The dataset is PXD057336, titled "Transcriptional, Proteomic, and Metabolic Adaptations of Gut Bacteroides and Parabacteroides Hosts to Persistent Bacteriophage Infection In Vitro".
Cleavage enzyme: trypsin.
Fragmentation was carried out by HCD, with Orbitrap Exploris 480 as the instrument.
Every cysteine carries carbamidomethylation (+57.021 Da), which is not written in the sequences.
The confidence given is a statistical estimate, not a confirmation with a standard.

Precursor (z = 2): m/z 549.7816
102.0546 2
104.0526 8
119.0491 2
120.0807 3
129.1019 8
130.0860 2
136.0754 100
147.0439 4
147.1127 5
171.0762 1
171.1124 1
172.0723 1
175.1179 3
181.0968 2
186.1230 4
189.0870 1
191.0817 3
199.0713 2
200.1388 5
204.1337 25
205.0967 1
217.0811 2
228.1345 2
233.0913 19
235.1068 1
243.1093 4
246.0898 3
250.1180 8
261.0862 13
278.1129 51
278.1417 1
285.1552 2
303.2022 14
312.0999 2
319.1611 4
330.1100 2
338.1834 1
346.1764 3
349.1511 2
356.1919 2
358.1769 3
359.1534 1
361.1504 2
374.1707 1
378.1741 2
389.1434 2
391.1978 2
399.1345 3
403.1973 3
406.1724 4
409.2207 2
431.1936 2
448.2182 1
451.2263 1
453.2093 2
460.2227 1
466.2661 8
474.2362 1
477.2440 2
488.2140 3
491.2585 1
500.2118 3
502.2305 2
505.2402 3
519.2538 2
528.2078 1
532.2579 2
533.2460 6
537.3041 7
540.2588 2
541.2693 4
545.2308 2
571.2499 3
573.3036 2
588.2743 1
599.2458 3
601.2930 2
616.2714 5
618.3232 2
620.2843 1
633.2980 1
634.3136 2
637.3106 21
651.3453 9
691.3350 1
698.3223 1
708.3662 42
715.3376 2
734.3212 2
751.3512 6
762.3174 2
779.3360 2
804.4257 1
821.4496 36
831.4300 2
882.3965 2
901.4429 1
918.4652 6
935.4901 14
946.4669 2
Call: YNLGNAYVGK
ID confidence: very high
Lower-ranked matches: none
Elemental formula: C50H75N13O15 | Calculated monoisotopic mass: 1097.5506 Da | Error: -1.7 ppm | Matched intensity: 70% | Order not shown by the fragments: none
Matched peaks: y1 = 147.1127 | y2 = 204.1337 | y3 = 303.2022 | y4 = 466.2661 | y5 = 537.3041 | y6 = 651.3453 | y7 = 708.3662 | y8 = 821.4496 | y9 = 935.4901 | b2 = 278.1129 | b3 = 391.1978 | b4 = 448.2182 | b6 = 633.2980 | y1-H2O = 129.1019 | y1-NH3 = 130.0860 | y2-H2O = 186.1230 | y6-NH3 = 634.3136 | y7-NH3 = 691.3350 | y7-NH3^2 = 346.1764 | y8-NH3 = 804.4257 | y9-NH3 = 918.4652 | b2-NH3 = 261.0862 | b3-NH3 = 374.1707 | b4-NH3 = 431.1936 | b5-NH3 = 545.2308 | b6-NH3 = 616.2714 | b7-NH3 = 779.3360 | a2 = 250.1180 | precursor-NH3^2 = 541.2693 | int. LG = 171.1124 | int. GN = 172.0723 | int. NL-CO = 200.1388 | int. NL = 228.1345 | int. AY = 235.1068 | int. GNA = 243.1093 | int. NLG = 285.1552 | int. NAY = 349.1511 | int. LGNA = 356.1919 | int. GNAY = 406.1724 | immonium Y = 136.0754
Likely interfering peptide: ESMNPMAYR (2+, m/z 549.74): y1 = 175.1179 | b2 = 217.0811 | y2 = 338.1834 | y3 = 409.2207 | y4 = 540.2588 | y5 = 637.3106 | y6 = 751.3512 | y7 = 882.3965